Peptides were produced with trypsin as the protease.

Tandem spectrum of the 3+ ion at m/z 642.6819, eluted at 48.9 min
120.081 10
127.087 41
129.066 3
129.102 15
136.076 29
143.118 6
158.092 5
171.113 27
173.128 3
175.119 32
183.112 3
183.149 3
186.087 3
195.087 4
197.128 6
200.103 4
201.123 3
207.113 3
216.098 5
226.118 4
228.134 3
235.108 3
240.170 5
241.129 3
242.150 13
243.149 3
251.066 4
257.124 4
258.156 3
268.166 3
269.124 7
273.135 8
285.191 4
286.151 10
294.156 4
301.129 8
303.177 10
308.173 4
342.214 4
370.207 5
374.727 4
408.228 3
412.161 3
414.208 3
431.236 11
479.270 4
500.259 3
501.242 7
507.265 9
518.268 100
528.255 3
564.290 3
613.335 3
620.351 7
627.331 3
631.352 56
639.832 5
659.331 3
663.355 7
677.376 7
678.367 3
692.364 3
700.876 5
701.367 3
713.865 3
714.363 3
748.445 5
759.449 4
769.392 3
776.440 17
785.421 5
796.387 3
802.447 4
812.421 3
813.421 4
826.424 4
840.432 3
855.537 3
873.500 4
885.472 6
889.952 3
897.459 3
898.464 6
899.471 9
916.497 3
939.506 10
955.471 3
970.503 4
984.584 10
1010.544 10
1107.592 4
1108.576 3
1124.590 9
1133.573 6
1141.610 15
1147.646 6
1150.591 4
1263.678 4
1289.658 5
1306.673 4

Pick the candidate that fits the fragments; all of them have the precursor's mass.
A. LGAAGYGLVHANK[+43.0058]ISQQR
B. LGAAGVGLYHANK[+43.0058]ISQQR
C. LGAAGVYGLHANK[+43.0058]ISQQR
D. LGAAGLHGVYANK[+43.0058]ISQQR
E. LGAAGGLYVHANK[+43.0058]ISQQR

Select D (LGAAGLHGVYANK[+43.0058]ISQQR). Matched fragment ions of the b and y series: 14 for A, 15 for B, 14 for C, 18 for D and 14 for E.

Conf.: 0.90
Peaks accounted for:
y1: 175.119
y2: 303.177
y3: 431.236
y4: 518.268
y5: 631.352
y6: 802.447
y7: 916.497
y9: 1150.591
y11: 1306.673
b2: 171.113
b3: 242.150
b5: 370.207
b7: 620.351
b8: 677.376
b9: 776.440
b10: 939.506
b11: 1010.544
b12: 1124.590
y1-NH3: 158.092
y2-NH3: 286.151
y3-NH3: 414.208
y4-H2O: 500.259
y4-NH3: 501.242
y5-H2O: 613.335
y6-NH3: 785.421
y7-NH3: 899.471
y8-NH3: 970.503
y9-NH3: 1133.573
y11-NH3: 1289.658
y12-NH3 2+: 713.865
y17-NH3 2+: 898.464
b13-NH3 2+: 639.832
a2: 143.118
a5: 342.214
a9: 748.445
internal-GA: 129.066
internal-IS-CO: 173.128
internal-IS-H2O: 183.112
internal-AN: 186.087
internal-HG: 195.087
internal-GAA: 200.103
internal-IS: 201.123
internal-YA-CO: 207.113
internal-SQ: 216.098
internal-YA: 235.108
internal-QQ: 257.124
internal-K[+43.0058]I: 285.191
internal-HGV: 294.156
internal-GLH: 308.173
imm Y: 136.076
y12-NH3 2+ M+1: 714.363